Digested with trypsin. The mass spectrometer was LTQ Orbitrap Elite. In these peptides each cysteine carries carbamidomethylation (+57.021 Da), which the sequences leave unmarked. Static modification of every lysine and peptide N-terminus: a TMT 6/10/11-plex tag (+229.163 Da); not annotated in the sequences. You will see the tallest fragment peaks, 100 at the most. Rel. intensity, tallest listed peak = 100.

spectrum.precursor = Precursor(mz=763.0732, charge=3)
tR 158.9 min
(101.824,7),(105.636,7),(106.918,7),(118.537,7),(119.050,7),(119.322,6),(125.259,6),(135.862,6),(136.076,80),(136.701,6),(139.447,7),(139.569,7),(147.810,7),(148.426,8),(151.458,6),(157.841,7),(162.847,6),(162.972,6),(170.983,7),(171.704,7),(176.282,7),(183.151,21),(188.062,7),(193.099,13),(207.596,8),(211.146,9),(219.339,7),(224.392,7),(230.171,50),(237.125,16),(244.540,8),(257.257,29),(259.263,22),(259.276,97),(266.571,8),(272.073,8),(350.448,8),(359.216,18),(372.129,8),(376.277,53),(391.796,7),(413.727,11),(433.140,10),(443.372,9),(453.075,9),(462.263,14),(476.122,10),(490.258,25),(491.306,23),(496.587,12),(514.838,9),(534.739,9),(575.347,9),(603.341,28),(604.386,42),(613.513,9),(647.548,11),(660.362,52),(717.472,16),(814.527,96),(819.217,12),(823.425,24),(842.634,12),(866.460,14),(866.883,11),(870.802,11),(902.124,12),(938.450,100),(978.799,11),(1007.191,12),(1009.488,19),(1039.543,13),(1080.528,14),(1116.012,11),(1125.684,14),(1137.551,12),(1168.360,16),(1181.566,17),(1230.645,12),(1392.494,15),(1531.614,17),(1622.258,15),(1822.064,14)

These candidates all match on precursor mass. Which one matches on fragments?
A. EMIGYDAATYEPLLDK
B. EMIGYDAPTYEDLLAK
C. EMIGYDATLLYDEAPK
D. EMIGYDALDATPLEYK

Best fit: A
Matched b and y ions stand at 14 for A, 8 for B, 8 for C and 8 for D.

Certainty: high
Matched peaks: imm Y at 136.076, internal PL-CO at 183.151, internal PL at 211.146, whole tag at 230.171, b1 at 359.216, y1 at 376.277, a2 at 462.263, b2 at 490.258, y2 at 491.306, a3 at 575.347, b3 at 603.341, y3 at 604.386, b4 at 660.362, y4 at 717.472, y5 at 814.527, b5 at 823.425, b6 at 938.450, b7 at 1009.488, b8 at 1080.528, b9 at 1181.566